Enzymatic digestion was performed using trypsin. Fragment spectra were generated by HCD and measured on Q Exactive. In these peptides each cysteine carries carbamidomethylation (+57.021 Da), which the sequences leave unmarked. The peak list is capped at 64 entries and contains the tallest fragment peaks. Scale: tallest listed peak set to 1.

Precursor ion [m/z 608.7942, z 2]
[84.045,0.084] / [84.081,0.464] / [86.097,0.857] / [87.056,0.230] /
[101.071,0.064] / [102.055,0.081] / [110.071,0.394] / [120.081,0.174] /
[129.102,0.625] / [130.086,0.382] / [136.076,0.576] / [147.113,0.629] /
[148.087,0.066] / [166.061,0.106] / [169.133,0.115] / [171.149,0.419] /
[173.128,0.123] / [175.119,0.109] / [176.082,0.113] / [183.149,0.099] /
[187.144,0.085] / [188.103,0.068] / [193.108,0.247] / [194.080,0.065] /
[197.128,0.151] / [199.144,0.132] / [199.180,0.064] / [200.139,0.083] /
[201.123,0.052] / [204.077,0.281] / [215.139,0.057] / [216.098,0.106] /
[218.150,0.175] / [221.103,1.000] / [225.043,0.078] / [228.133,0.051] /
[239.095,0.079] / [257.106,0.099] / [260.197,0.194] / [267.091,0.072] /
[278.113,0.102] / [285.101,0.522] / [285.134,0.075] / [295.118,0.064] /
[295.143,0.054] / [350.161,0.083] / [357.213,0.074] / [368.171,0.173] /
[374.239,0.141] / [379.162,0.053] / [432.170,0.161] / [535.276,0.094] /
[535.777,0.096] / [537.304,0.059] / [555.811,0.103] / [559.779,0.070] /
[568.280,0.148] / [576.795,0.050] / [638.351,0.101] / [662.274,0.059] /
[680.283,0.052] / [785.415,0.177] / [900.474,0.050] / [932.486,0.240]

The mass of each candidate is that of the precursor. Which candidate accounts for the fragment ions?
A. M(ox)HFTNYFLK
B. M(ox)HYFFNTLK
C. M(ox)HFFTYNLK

Answer: C

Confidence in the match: 99%
Assigned peaks:
84.081	immonium K-NH3
86.097	immonium L/I
87.056	immonium N
110.071	immonium H
120.081	immonium F
129.102	y1-H2O
130.086	y1-NH3
136.076	immonium Y
147.113	y1
200.139	int NL-CO
221.103	b2-CH4SO
228.133	int NL
257.106	a2
260.197	y2
267.091	b2-H2O
278.113	int YN
285.101	b2
285.134	int HF
295.143	int FF
357.213	y3-NH3
368.171	b3-CH4SO
374.239	y3
379.162	int TYN
432.170	b3
535.276	y8++
535.777	y8++ isotope
537.304	y4
576.795	p-CH4SO++
638.351	y5
662.274	b5-H2O
680.283	b5
785.415	y6
932.486	y7